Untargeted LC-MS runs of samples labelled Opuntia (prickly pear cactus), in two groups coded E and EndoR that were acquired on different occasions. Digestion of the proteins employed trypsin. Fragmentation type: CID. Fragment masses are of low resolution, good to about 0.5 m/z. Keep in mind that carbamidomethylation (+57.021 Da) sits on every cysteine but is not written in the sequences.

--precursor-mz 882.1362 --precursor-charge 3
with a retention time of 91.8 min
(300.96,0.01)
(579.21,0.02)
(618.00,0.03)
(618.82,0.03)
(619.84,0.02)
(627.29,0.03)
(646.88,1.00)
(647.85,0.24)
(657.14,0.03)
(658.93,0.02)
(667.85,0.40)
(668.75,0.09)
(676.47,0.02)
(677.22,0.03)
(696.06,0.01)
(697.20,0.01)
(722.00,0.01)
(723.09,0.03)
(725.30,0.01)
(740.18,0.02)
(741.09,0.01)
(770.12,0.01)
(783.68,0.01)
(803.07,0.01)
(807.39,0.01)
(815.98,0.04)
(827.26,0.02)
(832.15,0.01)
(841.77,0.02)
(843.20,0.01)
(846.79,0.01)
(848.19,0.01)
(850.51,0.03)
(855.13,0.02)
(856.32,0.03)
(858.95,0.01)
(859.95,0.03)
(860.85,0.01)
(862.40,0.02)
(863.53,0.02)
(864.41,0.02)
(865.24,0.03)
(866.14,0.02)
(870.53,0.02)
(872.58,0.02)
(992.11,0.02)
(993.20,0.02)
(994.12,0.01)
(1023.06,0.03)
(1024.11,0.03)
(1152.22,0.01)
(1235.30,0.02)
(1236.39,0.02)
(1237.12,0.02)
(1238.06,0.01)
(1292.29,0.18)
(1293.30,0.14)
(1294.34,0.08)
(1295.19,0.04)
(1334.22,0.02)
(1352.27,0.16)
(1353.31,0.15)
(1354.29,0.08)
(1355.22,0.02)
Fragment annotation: 646.88 y_12^2+, 667.85 b_13-H2O^2+, 1292.29 y_12, 1352.27 b_13, 1353.31 b_13 isotope, 1293.30 y_12 isotope, 618.00 b_12-H2O^2+, 627.29 b_12^2+, 657.14 b_6
Putative IDs:
* SPPLDFPLEGVTVPPPLPDFVEPGK 90%
PTMs: none
Molecular formula: C126H190N26O36
Calculated monoisotopic mass: 2643.3836 Da
Explained intensity: 59%
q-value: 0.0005
Observed mass: 2643.387 Da
Order not fixed by the main ion series: S1-F6, P7-T12, P14-K25